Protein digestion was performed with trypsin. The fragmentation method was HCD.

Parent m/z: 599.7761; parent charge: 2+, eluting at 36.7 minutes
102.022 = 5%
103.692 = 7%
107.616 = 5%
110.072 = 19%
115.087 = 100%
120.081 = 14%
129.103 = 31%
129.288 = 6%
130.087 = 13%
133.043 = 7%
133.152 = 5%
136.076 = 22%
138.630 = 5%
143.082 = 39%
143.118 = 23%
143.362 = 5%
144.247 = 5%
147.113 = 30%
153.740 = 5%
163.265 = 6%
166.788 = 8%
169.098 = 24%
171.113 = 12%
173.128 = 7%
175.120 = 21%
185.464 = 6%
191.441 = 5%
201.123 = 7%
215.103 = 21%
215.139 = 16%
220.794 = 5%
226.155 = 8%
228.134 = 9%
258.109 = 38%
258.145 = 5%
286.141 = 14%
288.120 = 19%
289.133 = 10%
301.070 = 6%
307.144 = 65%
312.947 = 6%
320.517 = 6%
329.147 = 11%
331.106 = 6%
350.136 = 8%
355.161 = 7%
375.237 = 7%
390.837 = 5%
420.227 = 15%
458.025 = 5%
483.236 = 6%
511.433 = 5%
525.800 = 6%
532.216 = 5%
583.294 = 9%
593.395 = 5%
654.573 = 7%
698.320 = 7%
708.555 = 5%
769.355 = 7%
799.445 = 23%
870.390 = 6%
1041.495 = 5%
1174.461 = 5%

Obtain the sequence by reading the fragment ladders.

The precursor ion (m/z 599.7761, charge 2+) has a neutral mass of 1197.538 Da.

y ions in order from the C-terminus, measured from water plus a proton (19.018):
y1 147.113: +128.095 = K
y2 307.144: +160.031 = C(+57.02)
y3 420.227: +113.083 = L/I
y4 583.294: +163.067 = Y
y5 698.320: +115.026 = D
y6 769.355: +71.035 = A
How far from the last y ion to MH+? 429.19 = unidentified residues

b series from the N-terminal end, starting value H+ (1.007):
b(n) 143.082: +142.075 = possibly A + A
b(n) 258.109: +115.027 = D
b(n) 329.147: +71.038 = A

From b 329.147, y 769.355 and the neutral mass: 101.05 = T

Sequence with mass gaps: [142.075]DATADYLC(+57.02)K. L stands for leucine or isoleucine, which have the same mass.

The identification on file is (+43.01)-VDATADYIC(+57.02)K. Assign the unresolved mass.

142.075 = (+43.01)-V (calculated 142.074)
Whole peptide: calculated 1197.534 Da, measured 1197.538.

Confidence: secure
Matched peaks:
ion	m/z
y1	147.11
y2	307.14
y3	420.23
y4	583.29
y5	698.32
y6	769.36
b1	143.08
b2	258.11
b3	329.15
y1-H2O	129.10
y1-NH3	130.09
y2-H2O	289.13
a1	115.09
int. DAT	288.12
int. ADY	350.14
Imm-C(cam)	133.04
Imm-Y	136.08